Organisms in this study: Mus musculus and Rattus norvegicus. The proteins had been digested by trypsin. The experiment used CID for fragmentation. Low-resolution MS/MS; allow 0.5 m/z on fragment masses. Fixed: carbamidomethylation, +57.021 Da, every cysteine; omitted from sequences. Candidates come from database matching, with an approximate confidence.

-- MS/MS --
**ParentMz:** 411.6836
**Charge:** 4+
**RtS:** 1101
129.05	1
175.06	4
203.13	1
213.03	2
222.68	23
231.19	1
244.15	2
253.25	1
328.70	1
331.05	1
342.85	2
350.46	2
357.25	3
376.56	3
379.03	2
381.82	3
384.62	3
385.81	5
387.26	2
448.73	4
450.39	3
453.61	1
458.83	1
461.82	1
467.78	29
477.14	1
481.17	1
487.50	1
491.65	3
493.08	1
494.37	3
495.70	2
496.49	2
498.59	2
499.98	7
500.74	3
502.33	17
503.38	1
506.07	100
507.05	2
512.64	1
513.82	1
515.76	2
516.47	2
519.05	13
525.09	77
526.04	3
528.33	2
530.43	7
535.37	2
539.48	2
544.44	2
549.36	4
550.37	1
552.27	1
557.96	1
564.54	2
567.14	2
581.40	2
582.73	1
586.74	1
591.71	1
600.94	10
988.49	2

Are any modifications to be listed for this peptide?
No, none.

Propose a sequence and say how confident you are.
AGDGSEHCSSPDLRR
How sure: 0.99
Other contenders: none

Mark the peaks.
175.06 -> y(1), 222.68 -> y(3)²⁺, 495.70 -> y(8)²⁺, 448.73 -> y(11)³⁺, 467.78 -> y(12)³⁺, 506.07 -> y(13)³⁺, 525.09 -> y(14)³⁺, 988.49 -> b(10), 600.94 -> b(12)²⁺, 519.05 -> y(14)-H2O³⁺